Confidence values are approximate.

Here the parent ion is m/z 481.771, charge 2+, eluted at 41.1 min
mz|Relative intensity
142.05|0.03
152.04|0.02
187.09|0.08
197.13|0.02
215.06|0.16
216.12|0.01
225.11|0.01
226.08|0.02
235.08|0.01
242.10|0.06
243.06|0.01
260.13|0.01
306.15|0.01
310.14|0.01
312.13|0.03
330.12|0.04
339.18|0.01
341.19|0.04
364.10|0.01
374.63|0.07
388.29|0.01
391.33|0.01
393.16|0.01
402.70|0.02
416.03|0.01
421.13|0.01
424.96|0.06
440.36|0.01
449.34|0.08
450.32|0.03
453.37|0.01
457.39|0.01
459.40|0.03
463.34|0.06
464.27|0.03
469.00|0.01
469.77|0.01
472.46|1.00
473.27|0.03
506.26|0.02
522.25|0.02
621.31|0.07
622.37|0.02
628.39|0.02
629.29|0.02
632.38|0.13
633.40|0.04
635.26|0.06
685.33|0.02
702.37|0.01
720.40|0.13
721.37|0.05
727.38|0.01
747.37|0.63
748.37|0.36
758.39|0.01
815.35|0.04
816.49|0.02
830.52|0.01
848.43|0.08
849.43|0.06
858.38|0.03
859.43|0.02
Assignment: LTDFPQLK at M+1
ID confidence: 85%
Could also be: LTLEM(ox)LAR (confidence 10%)
Intensity explained: 68%; Bonds covered: 4 of 7; Neutral mass: 961.527 Da (M+1 peak)
Fragment matches for the first candidate:
- a2, 187.09
- b2, 215.06
- y2-H2O, 242.10
- b3-H2O, 312.13
- b3, 330.12
- p-H2O++, 472.46
- y5, 632.38
- y5 13C, 633.40
- y6, 747.37
- y6 13C, 748.37
- b7, 815.35
- b7 13C, 816.49
- y7, 848.43
- y7 13C, 849.43

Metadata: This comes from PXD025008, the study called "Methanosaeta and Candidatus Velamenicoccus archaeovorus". The sample: run type: fraction series; organism: Methanosaeta and Candidatus Velamenicoccus archaeovorus (enrichment culture); material: cells; medium: methanogenic medium with limonene as carbon source; extract: 10 000 S pellet (10kS cells); fraction: gel slice 01. The proteins had been digested by trypsin. Mass spectrometer LTQ Orbitrap Velos, fragmentation CID. The fragment scans are low resolution (about ±0.5 m/z).